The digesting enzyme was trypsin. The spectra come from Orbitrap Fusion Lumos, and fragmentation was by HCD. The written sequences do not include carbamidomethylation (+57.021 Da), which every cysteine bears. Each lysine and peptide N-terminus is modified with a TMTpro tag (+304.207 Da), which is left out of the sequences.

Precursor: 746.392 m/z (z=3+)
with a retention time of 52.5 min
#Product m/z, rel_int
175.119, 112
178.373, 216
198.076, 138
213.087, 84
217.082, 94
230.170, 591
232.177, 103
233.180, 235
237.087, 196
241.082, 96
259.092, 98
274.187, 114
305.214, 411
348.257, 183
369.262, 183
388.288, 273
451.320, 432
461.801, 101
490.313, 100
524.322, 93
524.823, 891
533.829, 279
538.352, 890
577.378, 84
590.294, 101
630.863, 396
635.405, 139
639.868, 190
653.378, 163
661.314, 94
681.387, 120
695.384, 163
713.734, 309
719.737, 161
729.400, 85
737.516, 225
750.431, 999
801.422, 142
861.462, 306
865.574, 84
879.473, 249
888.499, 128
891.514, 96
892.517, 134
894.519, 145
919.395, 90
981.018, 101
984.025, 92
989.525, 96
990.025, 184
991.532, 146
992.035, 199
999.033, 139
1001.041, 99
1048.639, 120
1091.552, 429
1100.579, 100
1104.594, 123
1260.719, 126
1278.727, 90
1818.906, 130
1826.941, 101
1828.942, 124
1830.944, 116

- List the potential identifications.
  KQGGS[Phospho]PDEPDSK
Confidence: 0.99

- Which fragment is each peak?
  {"451.320": "y1", "538.352": "y2", "653.378": "y3", "750.431": "y4", "879.473": "y5", "1091.552": "y7", "737.516": "b1", "369.262": "b1^2", "865.574": "b2", "461.801": "b3^2", "490.313": "b4^2", "861.462": "y5-H2O", "1048.639": "b5-H3PO4", "524.823": "b5-H3PO4^2", "1260.719": "b7-H3PO4", "630.863": "b7-H3PO4^2", "695.384": "b8-H3PO4^2", "801.422": "b10-H3PO4^2", "713.734": "p-H3PO4^3", "213.087": "internal-PD", "305.214": "cleaved tag"}

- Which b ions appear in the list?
  b1, b2, b3 and b4.

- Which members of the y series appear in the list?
  y1, y2, y3, y4, y5 and y7.

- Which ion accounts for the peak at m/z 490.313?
  m/z: 490.313 | Ion: b4^2 | Description: the first 4 residues (KQGG), charge 2+

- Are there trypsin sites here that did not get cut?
  missed=1; after K1.